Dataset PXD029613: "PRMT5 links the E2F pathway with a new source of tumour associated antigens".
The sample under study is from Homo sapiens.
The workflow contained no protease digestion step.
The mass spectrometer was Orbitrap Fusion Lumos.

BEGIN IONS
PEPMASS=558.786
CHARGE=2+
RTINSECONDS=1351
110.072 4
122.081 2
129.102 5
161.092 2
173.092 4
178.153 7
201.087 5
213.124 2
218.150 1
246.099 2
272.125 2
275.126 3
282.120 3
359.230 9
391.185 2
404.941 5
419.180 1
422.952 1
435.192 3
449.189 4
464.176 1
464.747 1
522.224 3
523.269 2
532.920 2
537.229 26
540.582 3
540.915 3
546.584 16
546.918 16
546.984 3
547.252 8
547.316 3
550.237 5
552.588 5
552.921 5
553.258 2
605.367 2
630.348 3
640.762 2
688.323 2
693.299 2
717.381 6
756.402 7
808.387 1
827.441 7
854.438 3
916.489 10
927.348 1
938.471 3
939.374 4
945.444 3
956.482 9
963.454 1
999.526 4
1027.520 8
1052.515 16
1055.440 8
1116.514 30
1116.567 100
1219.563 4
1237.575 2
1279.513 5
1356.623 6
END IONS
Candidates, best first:
* AEAERKAAEAA: 0.90
PTMs: none
Molecular formula: C45H77N15O18
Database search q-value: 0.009
Species: Homo sapiens
Ions assigned: 1116.567 is precursor | 916.489 is y(9) | 956.482 is b(9) | 1027.520 is b(10) | 827.441 is b(8) | 756.402 is b(7) | 201.087 is b(2) | 999.526 is a(10) | 173.092 is a(2) | 938.471 is b(9)-18 | 523.269 is y(10)^2 | 272.125 is b(3) | 161.092 is y(2)